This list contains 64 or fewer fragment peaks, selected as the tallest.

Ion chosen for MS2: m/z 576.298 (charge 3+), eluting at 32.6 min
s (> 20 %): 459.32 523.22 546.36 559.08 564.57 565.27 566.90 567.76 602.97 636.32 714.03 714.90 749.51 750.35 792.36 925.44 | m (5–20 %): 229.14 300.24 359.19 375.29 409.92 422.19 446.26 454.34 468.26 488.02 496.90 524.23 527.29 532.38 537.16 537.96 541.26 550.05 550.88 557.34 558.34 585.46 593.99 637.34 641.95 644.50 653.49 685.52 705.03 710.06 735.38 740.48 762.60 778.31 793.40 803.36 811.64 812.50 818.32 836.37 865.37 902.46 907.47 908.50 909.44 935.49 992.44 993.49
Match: TQAHPEATVGVLTMSGK
Certainty: 99%
Molecular formula: C73H123N21O25S
Monoisotopic mass: 1725.8720 Da
Bonds covered: 9 of 16
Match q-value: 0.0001
Residues the ladder does not order: T1-Q2, H4-E6, A7-T8, G10-V11, M14-S15, G16-K17
Peaks accounted for: 422.19 is y4; 446.26 is y9^2+; 459.32 is b9-H2O^2+; 468.26 is b9^2+; 496.90 is y10^2+ or b10^2+; 523.22 is y5; 524.23 is y5 isotope; 532.38 is y11^2+; 546.36 is b11^2+; 593.99 is b12-H2O^2+; 602.97 is b12^2+; 636.32 is y6; 637.34 is y6 isotope; 644.50 is b13-H2O^2+; 653.49 is b13^2+; 710.06 is b14-H2O^2+; 714.03 is y14^2+; 735.38 is y7 or b7; 749.51 is y15^2+; 762.60 is b15^2+; 792.36 is y8; 793.40 is y8 isotope; 818.32 is b8-H2O; 836.37 is b8; 935.49 is b9; 992.44 is b10 or y10

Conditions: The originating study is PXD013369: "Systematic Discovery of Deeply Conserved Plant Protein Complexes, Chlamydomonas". Sampled organism(s): Chlamydomonas reinhardtii. Sample details: run type: fraction series; material: whole cells; fraction: 50. Proteins were digested with trypsin. Fragmented by CID. Low-resolution MS/MS; allow 0.5 m/z on fragment masses.